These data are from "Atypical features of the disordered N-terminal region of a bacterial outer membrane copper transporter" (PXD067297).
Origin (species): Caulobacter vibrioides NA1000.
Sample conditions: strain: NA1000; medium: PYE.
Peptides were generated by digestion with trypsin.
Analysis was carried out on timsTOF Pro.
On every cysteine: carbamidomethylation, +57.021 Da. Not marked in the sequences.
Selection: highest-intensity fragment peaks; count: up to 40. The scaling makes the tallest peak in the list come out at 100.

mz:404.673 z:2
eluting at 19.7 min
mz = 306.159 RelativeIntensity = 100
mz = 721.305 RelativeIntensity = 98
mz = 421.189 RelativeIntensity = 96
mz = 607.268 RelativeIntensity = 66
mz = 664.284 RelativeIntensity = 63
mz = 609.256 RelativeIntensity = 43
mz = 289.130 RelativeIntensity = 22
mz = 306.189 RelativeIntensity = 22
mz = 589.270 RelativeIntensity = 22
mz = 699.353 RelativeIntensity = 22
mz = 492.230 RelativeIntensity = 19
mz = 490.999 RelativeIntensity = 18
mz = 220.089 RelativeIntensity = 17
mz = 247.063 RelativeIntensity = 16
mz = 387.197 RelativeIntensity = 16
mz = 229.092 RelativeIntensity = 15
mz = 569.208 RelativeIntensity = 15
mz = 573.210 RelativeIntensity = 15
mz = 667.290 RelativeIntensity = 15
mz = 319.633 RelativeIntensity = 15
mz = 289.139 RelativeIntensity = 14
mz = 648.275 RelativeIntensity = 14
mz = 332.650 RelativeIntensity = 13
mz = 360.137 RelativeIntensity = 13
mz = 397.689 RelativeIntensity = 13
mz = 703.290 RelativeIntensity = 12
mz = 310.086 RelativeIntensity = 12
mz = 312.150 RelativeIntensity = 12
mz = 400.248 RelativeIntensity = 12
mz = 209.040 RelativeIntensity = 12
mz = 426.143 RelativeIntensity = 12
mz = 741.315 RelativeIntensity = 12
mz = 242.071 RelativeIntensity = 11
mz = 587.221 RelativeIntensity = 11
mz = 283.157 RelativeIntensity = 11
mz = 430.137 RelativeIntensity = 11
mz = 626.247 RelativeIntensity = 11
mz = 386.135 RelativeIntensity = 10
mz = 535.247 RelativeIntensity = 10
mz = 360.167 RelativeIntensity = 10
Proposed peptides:
  SGGWDMR (prob. 99%)
Monoisotopic mass: 807.3334 Da
Share of listed intensity explained: 49%
Precursor neutral mass: 807.331 Da
Explained peaks: 289.130: y2-NH3; 306.159: y2; 332.650: y5²⁺; 421.189: y3; 607.268: y4; 664.284: y5; 703.290: y6-H2O; 721.305: y6